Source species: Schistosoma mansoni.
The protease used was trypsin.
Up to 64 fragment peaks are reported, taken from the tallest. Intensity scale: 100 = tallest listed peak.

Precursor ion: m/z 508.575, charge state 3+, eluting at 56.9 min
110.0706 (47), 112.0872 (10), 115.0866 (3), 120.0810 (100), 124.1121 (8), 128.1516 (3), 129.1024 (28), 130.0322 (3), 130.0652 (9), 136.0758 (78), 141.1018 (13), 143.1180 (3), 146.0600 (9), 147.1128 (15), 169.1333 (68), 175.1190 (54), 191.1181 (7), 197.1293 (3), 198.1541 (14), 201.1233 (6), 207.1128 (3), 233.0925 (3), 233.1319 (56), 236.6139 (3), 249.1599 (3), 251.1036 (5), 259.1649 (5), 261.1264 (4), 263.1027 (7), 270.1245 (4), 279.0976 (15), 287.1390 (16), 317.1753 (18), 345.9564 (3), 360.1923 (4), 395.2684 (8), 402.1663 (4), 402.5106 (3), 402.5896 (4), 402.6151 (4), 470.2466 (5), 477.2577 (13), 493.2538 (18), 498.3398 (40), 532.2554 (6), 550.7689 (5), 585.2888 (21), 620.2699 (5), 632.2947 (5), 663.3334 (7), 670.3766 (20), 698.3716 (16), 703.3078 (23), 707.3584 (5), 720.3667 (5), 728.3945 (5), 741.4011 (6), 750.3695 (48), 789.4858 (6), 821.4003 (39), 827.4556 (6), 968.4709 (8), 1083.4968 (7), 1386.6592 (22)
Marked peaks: Imm-R-NH3 112.0872 | Imm-F 120.0810 | Imm-Y 136.0758 | y1 175.1190 | b2-CH4SO 197.1293 | a2 233.1319 | YD-CO internal 251.1036 | b2 261.1264 | DF internal 263.1027 | YD internal 279.0976 | b3-CH4SO 360.1923 | y3-NH3 477.2577 | y7(2+) 493.2538 | y8(2+) 550.7689 | y9(2+) 632.2947 | y4-NH3 663.3334 | y5-NH3 750.3695 | y6-NH3 821.4003 | y7-NH3 968.4709 | y8-NH3 1083.4968
Rank 1: M[Oxidation]LYDFASWYRR [0.90]
Modifications: oxidation on M1; Molecular formula: C71H98N18O18S; Theoretical neutral mass: 1522.7027 Da; Intensity explained: 49%; Protein: Adenylate kinase 2 (Smp_061940, A0A3Q0KGQ7); Location: 1-11; Order not shown by the fragments: M1-L2, F5-R10
Probable co-eluting peptide: RQWNLVDDPLLR, charge 3, m/z 508.95; its peaks: y4 498.3398 | b4 585.2888 | b5 698.3716 | y6 728.3945